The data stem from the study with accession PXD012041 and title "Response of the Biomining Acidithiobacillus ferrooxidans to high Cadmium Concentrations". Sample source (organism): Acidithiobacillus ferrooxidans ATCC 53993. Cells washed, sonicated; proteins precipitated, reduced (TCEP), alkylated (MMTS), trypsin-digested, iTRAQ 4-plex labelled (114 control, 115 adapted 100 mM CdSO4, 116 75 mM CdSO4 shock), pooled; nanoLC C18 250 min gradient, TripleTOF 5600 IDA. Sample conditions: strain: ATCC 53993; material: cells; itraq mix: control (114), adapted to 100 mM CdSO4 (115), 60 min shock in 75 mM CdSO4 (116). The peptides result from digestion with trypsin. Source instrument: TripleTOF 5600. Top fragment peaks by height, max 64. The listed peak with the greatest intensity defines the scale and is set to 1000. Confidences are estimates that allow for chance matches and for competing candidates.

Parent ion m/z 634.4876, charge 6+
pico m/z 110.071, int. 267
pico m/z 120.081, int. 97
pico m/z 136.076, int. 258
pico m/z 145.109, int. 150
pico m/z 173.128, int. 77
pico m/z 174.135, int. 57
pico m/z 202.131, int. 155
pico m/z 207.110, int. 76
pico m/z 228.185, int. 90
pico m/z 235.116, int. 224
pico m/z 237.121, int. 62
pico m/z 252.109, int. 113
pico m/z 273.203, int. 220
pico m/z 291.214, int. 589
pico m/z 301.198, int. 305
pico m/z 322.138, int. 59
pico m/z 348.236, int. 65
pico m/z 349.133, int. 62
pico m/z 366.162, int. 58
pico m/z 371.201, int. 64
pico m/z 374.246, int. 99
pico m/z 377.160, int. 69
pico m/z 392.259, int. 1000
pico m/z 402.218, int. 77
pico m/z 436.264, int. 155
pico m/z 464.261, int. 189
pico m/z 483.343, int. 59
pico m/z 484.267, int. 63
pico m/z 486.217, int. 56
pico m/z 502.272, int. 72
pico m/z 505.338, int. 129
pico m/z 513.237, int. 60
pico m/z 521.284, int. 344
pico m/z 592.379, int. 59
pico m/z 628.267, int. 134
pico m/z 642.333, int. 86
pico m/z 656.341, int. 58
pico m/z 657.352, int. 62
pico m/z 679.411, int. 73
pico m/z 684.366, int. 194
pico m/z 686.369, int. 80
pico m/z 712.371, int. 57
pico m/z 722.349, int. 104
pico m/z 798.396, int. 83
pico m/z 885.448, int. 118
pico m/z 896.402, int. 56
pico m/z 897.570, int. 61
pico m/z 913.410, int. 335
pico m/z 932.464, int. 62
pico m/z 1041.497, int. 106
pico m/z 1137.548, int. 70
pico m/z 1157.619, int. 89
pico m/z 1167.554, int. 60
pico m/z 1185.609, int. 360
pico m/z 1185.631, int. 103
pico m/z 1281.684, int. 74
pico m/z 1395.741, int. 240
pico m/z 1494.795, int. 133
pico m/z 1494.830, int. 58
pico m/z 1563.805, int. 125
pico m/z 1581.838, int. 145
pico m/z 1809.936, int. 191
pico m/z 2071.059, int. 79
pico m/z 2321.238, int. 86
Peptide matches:
  (itraq4)-GVYGYNDK(itraq4)PLVSIDFNHNPHSSTYESSLTK(itraq4) (0.99)
Chemical formula: C162[13C]9H257N42[15N]3O53
Monoisotopic mass: 3800.9011 Da
Cleavages seen: 17 of 29
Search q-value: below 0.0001
Order not fixed by the main ion series: Y5-N6, P9-L10, I13-D14, F15-N16, H17-E25
Identified fragments: 110.071 (imm(H)), 120.081 (imm(F)), 136.076 (imm(Y)), 145.109 (cleaved tag), 174.135 (a1+), 202.131 (b1+), 235.116 (int PH), 252.109 (int NH), 273.203 (a2+), 291.214 (y1+), 301.198 (b2+), 374.246 (y2-H2O+), 392.259 (y2+), 436.264 (a3+), 464.261 (b3+), 486.217 (int HNPH), 502.272 (int NDK(itraq4)), 505.338 (y3+), 521.284 (b4+), 592.379 (y4+), 679.411 (y5+), 798.396 (b6+), 896.402 (b7-NH3+), 913.410 (b7+), 1137.548 (b28+++), 1157.619 (a8+), 1185.609 (b8+), 1395.741 (b10+), 1494.830 (b11+), 1581.838 (b12+), 1809.936 (b14+), 2071.059 (b16+)